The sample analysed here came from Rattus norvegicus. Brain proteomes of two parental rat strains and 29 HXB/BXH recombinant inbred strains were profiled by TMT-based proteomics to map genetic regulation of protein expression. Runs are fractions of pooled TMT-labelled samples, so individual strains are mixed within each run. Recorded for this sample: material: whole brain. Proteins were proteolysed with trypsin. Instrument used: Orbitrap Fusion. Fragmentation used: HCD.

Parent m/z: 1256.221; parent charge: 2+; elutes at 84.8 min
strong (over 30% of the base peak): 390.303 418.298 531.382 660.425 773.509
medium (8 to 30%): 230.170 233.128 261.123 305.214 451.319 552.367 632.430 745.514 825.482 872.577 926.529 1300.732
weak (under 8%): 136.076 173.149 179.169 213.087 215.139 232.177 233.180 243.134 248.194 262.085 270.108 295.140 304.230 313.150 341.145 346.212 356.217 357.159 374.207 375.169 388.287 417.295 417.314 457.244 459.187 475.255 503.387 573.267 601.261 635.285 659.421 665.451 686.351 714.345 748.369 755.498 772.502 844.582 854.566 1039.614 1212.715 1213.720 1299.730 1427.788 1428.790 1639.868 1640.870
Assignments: 451.319 -> y1+ | 552.367 -> y2+ | 665.451 -> y3+ | 825.482 -> y4+ | 926.529 -> y5+ | 1039.614 -> y6+ | 1299.730 -> y8+ | 1427.788 -> y10+ | 1639.868 -> y12+ | 418.298 -> b1+ | 531.382 -> b2+ | 660.425 -> b3+ | 773.509 -> b4+ | 872.577 -> b5+ | 1212.715 -> b9+ | 755.498 -> b4-H2O+ | 854.566 -> b5-H2O+ | 390.303 -> a1+ | 503.387 -> a2+ | 632.430 -> a3+ | 745.514 -> a4+ | 844.582 -> a5+ | 213.087 -> int PD | 215.139 -> int IT | 233.128 -> int PY-CO | 243.134 -> int IE | 261.123 -> int PY | 262.085 -> int TC[+57.0215] | 270.108 -> int PDG | 341.145 -> int PDGA | 356.217 -> int IEL | 357.159 -> int ITC[+57.0215]-H2O | 374.207 -> int PYI | 375.169 -> int ITC[+57.0215] | 475.255 -> int PYIT | 601.261 -> int PDGAPY | 635.285 -> int PYITC[+57.0215] | 748.369 -> int PYITC[+57.0215]I | 136.076 -> Imm-Y | 305.214 -> intact tag | 1213.720 -> b9+ M+1 | 1300.732 -> y8+ M+1 | 1428.790 -> y10+ M+1 | 1640.870 -> y12+ M+1
Match: [+304.2071]-IIELVPDGAPYITC[+57.0215]ITK[+304.2071] (0.99)
Modified residues: a TMTpro tag on the N-terminus, carbamidomethylation on C14 and a TMTpro tag on K17; Chemical formula: C103[13C]14H193N21[15N]4O32S; Cleavages seen: 13 of 16; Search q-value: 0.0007; Stretches of unproven order: P6-D7, G8-A9, P10-Y11